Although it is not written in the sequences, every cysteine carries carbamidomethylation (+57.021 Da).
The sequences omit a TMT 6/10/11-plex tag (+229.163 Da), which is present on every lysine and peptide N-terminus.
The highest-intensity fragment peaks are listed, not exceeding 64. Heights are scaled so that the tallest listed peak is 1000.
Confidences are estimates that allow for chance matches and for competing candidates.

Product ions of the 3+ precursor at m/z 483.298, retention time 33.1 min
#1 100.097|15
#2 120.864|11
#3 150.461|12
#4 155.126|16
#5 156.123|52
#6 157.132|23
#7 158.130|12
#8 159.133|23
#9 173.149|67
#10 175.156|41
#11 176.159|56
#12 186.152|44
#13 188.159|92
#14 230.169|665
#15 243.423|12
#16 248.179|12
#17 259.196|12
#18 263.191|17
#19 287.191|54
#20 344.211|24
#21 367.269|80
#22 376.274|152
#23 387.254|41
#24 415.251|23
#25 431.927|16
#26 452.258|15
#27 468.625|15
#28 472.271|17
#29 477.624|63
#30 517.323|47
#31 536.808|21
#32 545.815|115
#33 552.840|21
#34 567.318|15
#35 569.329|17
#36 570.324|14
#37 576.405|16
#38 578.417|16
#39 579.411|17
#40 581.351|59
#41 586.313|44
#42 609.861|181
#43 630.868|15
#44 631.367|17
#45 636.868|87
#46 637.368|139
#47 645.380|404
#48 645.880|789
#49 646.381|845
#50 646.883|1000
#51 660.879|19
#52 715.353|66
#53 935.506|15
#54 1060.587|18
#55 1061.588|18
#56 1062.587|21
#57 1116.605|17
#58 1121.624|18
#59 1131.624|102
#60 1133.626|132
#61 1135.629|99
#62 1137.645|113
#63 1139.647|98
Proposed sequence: GGAGNEKK - fairly high, 90%
Modified residues: only the fixed ones; Elemental formula: C54[13C]12H113N14[15N]3O18; Calculated monoisotopic mass: 1446.8763 Da; Share of listed intensity explained: 22%; Bond coverage: 7 of 7; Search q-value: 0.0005; Source protein: Probable ATP-dependent RNA helicase DDX46 (Ddx46, Q569Z5)
Identified fragments: 230.17 whole tag; 259.20 a1; 287.19 b1; 344.21 b2; 367.27 y2^2+; 376.27 y1; 387.25 a3; 415.25 b3; 472.27 b4; 477.62 precursor-NH3^3+; 517.32 y5^2+; 536.81 b7^2+; 552.84 y6^2+; 581.35 y7^2+; 586.31 b5; 715.35 b6

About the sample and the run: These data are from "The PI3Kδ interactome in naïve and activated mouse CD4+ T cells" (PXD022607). The sample derives from Mus musculus. Digestion was done with trypsin. The peptide ions were fragmented by HCD; the mass spectrometer was Q Exactive Plus.